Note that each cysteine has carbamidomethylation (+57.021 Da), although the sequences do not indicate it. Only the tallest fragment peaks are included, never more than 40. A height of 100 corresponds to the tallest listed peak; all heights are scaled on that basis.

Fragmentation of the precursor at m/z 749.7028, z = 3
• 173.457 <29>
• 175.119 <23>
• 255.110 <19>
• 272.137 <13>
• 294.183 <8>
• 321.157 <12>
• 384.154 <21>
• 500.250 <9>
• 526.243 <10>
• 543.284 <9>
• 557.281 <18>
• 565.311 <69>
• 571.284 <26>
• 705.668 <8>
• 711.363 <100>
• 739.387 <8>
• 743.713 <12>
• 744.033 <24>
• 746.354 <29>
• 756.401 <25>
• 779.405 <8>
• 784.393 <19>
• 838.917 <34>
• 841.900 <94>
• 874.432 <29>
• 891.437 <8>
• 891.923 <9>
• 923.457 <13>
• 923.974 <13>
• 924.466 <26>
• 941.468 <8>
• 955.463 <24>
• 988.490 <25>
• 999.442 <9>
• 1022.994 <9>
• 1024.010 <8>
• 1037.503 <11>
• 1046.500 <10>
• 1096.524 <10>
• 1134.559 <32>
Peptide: DREVAPAW[+31.9898]RPNGSVDVQYR (prob. 0.85); none of these (prob. 0.15)
Mods: dioxidation on W8; Formula: C96H147N31O32; Monoisotopic mass: 2246.0828 Da; Intensity explained: 79%; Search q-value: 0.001; Neutral mass: 2246.087 Da; Residues the ladder does not order: P6-A7, W8-R9, G12-S13
Identified fragments:
ion	m/z
y18 3+	711.363
b15 2+	841.900
y4	565.311
y14 2+	838.917
y10	1134.559
y12-NH3 2+	746.354
y15 2+	874.432
b5	571.284
y17 2+	988.490
b17 2+	955.463
prec-NH3 3+	744.033
y1	175.119
b3-NH3	384.154
b2-NH3	255.110
b14 2+	784.393
b9 2+	557.281
b2	272.137
y8	923.457
y16 2+	923.974
y2-NH3	321.157
y9	1037.503
b9-NH3	1096.524
b4	500.250
b16 2+	891.437
y6	779.405
b7	739.387

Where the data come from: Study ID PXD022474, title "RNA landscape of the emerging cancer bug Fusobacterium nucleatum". The sample was prepared from Fusobacterium nucleatum subsp. nucleatum ATCC 23726. Experimental condition: strain: ATCC 23726. Protease for the digest: trypsin. Instrument used: Orbitrap Fusion. Fragmentation used: HCD.